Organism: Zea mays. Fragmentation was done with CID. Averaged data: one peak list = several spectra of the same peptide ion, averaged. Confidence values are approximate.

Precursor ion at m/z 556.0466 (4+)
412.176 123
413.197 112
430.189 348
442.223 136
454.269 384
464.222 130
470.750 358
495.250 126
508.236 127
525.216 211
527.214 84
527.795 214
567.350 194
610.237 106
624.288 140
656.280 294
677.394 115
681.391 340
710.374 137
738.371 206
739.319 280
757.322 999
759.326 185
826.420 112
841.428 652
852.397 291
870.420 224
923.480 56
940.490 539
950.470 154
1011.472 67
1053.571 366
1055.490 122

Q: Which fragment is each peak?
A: 454.269 -> y4, 567.350 -> y5 +L, 681.391 -> y6 +N, 841.428 -> y7 +C[+57.0215], 940.490 -> y8 +V, 470.750 -> y8^2, 1053.571 -> y9 +I, 430.189 -> b4, 656.280 -> b6 +PE, 757.322 -> b7 +T, 870.420 -> b8 +L, 1055.490 -> b10 +AN, 923.480 -> y8-17, 412.176 -> b4-18, 739.319 -> b7-18, 852.397 -> b8-18, 525.216 -> internal C[+57.0215]NLH

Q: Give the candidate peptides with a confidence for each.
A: DAKDPETLANLIVC[+57.0215]NLHLGK (very strong)